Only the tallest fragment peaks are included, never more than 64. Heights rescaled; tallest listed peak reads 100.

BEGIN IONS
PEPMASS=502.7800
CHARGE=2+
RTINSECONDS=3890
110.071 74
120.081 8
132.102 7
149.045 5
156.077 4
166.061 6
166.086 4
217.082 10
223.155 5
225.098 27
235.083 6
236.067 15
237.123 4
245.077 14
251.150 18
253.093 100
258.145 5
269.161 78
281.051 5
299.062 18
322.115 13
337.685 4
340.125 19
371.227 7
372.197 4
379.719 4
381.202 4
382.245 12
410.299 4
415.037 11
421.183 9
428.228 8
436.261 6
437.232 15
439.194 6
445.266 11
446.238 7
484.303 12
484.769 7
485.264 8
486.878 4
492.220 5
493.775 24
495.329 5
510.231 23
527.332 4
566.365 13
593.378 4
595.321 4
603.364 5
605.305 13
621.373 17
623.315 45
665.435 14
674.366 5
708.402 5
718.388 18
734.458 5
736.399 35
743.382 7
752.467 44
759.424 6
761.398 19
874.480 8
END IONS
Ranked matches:
  DHSVALLHL 99%
Precursor mass error: +0.4 ppm | Bond coverage: 8 of 8 | Neutral mass: 1003.545 Da
Ion assignments: 110.071 -> immonium H; 132.102 -> y1; 225.098 -> a2; 235.083 -> b2-18; 251.150 -> y2-18; 253.093 -> b2; 258.145 -> int(SVA); 269.161 -> y2; 322.115 -> b3-18; 340.125 -> b3; 371.227 -> int(SVAL); 382.245 -> y3; 421.183 -> b4-18; 428.228 -> b8-18^2+; 436.261 -> y8-18^2+; 437.232 -> b8^2+; 439.194 -> b4; 445.266 -> y8^2+; 492.220 -> b5-18; 493.775 -> precursor-18^2+; 495.329 -> y4; 510.231 -> b5; 566.365 -> y5; 595.321 -> a6; 605.305 -> b6-18; 623.315 -> b6; 665.435 -> y6; 708.402 -> a7; 718.388 -> b7-18; 734.458 -> y7-18; 736.399 -> b7; 752.467 -> y7
Probable co-eluting peptide: TRIGVM(ox)SLI (2+), giving 527.332 -> b5; 674.366 -> b6; 761.398 -> b7; 874.480 -> b8

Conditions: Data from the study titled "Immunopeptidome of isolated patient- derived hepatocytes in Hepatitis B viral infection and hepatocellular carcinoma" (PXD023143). Derived from Homo sapiens. Conditions of this sample: extract: HLA-I bound peptides (immunoprecipitation). Enzyme field: none; sample not digested. Acquisition: HCD on Orbitrap Fusion Lumos.